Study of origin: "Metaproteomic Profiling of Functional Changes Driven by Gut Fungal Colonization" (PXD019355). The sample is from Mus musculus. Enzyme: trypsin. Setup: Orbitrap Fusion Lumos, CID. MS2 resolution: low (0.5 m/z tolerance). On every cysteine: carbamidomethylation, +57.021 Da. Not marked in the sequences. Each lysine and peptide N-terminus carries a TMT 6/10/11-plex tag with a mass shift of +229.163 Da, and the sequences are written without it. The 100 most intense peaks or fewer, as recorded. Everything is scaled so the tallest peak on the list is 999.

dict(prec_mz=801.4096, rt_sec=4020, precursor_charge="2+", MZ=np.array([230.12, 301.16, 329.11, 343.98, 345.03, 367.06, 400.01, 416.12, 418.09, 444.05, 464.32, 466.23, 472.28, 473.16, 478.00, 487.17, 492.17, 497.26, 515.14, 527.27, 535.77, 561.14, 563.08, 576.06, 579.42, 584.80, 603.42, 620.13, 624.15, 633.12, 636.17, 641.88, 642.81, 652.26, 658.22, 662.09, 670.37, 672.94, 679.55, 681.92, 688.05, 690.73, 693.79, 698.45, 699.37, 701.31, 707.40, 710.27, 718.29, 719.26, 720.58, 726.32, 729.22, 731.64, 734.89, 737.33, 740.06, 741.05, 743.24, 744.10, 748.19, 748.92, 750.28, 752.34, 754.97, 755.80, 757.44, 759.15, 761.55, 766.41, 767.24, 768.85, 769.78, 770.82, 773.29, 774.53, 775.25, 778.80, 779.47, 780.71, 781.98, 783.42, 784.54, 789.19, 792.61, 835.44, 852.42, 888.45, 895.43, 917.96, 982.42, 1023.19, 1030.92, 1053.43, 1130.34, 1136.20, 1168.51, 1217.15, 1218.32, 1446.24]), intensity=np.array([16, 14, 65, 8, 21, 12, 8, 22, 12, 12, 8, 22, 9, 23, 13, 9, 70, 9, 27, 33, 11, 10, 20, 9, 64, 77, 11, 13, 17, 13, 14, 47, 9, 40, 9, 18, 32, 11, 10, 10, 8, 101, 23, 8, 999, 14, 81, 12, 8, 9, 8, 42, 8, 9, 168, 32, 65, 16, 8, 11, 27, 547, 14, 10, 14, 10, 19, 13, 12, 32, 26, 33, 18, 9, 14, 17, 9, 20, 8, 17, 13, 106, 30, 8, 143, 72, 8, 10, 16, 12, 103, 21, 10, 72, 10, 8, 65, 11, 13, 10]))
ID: HVLQQFADNDVS
Conf.: 99%
Formula: C67[13C]4H109N18[15N]O23 | Precursor error: -0.1 ppm | Share of listed intensity explained: 58% | Bond coverage: 10 of 11 | Protein match: Peroxisomal multifunctional enzyme type 2 (Hsd17b4, P51660) | Organism: Mus musculus | Order taken from the database: H1-V2
Peak identities: {"699.37": "b10++", "748.92": "b11++", "792.61": "parent-H2O++", "982.42": "b6", "707.40": "b4", "584.80": "b8++", "835.44": "b5", "1053.43": "b7", "1168.51": "b8", "579.42": "b3", "641.88": "b9++", "527.27": "b7++", "416.12": "y4-H2O", "466.23": "b2", "1023.19": "y9"}